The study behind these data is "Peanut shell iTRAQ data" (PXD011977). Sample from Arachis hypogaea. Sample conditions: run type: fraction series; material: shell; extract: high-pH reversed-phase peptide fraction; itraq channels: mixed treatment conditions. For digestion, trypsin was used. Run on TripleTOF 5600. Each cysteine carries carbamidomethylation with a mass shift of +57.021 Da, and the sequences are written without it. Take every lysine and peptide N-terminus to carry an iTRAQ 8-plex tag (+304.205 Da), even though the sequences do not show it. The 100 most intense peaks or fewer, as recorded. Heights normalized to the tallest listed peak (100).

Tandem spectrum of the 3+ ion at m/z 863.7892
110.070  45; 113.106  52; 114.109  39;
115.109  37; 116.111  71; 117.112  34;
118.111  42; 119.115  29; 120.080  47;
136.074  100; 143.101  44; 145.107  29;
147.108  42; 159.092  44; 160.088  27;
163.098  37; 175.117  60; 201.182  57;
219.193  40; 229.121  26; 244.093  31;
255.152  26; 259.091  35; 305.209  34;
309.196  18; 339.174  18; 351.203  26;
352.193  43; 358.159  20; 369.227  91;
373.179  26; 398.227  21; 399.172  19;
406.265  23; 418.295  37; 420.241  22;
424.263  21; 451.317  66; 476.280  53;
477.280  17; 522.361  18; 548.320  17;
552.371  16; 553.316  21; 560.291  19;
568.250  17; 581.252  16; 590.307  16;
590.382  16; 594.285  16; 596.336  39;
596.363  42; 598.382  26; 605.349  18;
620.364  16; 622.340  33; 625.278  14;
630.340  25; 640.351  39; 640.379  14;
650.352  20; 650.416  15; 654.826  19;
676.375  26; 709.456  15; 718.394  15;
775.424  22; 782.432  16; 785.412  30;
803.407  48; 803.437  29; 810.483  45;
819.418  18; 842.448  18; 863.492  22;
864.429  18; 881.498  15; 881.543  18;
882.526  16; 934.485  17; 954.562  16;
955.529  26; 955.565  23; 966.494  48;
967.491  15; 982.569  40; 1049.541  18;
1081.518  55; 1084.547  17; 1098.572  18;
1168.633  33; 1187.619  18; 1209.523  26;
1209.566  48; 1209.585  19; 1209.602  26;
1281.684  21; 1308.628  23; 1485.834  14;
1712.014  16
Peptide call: TFSYYDQVLDATATLGAVPPR
Conf.: 99%
Runners-up: n/a
PTMs: only the fixed ones; Chemical formula: C111[13C]7H181N28[15N]O36; Calculated mass: 2588.3429 Da; Matched intensity: 37%; Cleavages seen: 13 of 20; Termini: one end was not made by the enzyme; Residues whose order the peaks leave open: F2-S3, D10-A11, T12-A13, T14-L15, G16-V18
Fragment annotation: 136.074 = imm Y | 369.227 = y3 | 116.111 = reporter ion | 175.117 = y1 | 1081.518 = b6 | 113.106 = reporter ion | 1209.566 = b7 | 966.494 = b5 | 810.483 = y8 | 352.193 = y3-NH3 | 118.111 = reporter ion | 596.363 = y6 | 982.569 = y10 | 114.109 = reporter ion | 640.351 = b3 | 115.109 = reporter ion | 117.112 = reporter ion | 1168.633 = y12 | 622.340 = b3-H2O | 785.412 = b4-H2O | 119.115 = reporter ion | 803.437 = b4 | 406.265 = b1 | 1308.628 = b8 | 967.491 = b5 isotope